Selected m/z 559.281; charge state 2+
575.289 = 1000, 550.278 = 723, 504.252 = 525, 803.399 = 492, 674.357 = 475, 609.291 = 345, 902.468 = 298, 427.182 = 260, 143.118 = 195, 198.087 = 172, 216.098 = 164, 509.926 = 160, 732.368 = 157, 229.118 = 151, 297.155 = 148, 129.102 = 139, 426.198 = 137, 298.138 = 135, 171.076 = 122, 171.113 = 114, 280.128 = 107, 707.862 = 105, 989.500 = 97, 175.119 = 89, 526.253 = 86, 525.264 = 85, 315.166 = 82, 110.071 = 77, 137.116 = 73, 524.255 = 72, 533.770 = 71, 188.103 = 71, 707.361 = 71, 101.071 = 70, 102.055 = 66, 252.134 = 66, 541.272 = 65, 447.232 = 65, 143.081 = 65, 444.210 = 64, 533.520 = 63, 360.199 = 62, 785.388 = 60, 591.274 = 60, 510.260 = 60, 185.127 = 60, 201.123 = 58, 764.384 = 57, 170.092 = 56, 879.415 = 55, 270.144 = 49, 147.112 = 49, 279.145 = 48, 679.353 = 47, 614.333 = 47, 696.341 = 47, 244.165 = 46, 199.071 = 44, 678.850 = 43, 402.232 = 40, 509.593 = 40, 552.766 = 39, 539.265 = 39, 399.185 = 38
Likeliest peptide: QSVEVAGSGGAR, probability 90%
Intensity explained: 70%
Fragment ions:
575.289 = 1000 <y(7)>, 550.278 = 723 <parent-H2O^2>, 504.252 = 525 <y(6)>, 803.399 = 492 <y(9)>, 674.357 = 475 <y(8)>, 609.291 = 345 <?>, 902.468 = 298 <y(10)>, 427.182 = 260 <b(4)-NH3>, 143.118 = 195 <int(VA-CO)>, 198.087 = 172 <b(2)-H2O>, 216.098 = 164 <b(2)>, 509.926 = 160 <?>, 732.368 = 157 <?>, 229.118 = 151 <int(VE)>, 297.155 = 148 <b(3)-H2O>, 129.102 = 139 <?>, 426.198 = 137 <b(4)-H2O>, 298.138 = 135 <b(3)-NH3>, 171.076 = 122 <?>, 171.113 = 114 <int(VA)>, 280.128 = 107 <?>, 707.862 = 105 <?>, 989.500 = 97 <y(11)>, 175.119 = 89 <y(1)>, 526.253 = 86 <b(5)-NH3>, 525.264 = 85 <b(5)-H2O>, 315.166 = 82 <b(3)>, 110.071 = 77 <?>, 137.116 = 73 <?>, 524.255 = 72 <?>, 533.770 = 71 <?>, 188.103 = 71 <a(2)>, 707.361 = 71 <?>, 101.071 = 70 <a(1)>, 102.055 = 66 <E immonium>, 252.134 = 66 <?>, 541.272 = 65 <?>, 447.232 = 65 <y(5)>, 143.081 = 65 <?>, 444.210 = 64 <b(4)>, 533.520 = 63 <?>, 360.199 = 62 <y(4)>, 785.388 = 60 <y(9)-H2O>, 591.274 = 60 <?>, 510.260 = 60 <?>, 185.127 = 60 <?>, 201.123 = 58 <int(VE-CO)>, 764.384 = 57 <?>, 170.092 = 56 <?>, 879.415 = 55 <?>, 270.144 = 49 <?>, 147.112 = 49 <?>, 279.145 = 48 <y(7)-H2O^2>, 679.353 = 47 <?>, 614.333 = 47 <?>, 696.341 = 47 <?>, 244.165 = 46 <?>, 199.071 = 44 <b(2)-NH3>, 678.850 = 43 <?>, 402.232 = 40 <?>, 509.593 = 40 <?>, 552.766 = 39 <?>, 539.265 = 39 <?>, 399.185 = 38 <?>

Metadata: Sampled organism(s): Homo sapiens. Method used for fragmentation: HCD.